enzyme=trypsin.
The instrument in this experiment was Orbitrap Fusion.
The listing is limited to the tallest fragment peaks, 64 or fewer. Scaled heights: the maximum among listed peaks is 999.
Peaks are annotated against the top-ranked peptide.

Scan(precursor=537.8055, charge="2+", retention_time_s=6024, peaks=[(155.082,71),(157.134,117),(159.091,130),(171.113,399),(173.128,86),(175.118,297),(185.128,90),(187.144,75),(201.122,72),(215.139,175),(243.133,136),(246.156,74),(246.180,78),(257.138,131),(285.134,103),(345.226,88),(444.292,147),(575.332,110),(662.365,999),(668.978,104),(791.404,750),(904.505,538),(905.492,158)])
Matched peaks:
| m/z | ion |
|---|---|
| 175.118 | y1 +R |
| 246.156 | y2 +A |
| 345.226 | y3 +V |
| 444.292 | y4 +V |
| 575.332 | y5 +M |
| 662.365 | y6 +S |
| 791.404 | y7 +E |
| 171.113 | b2 +VA |
| 157.134 | internal AL-CO |
| 185.128 | internal AL |
| 215.139 | internal LE-CO |
| 243.133 | internal LE |
Peptide: VALESMVVAR
Confidence in the match: 90%
Mods: none
Molecular formula: C46H83N13O14S
Calculated monoisotopic mass: 1073.5903 Da
Intensity explained: 69%
Bond coverage: 8 of 9
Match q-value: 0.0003
Precursor neutral mass: 1073.596 Da
Order not shown by the fragments: V1-A2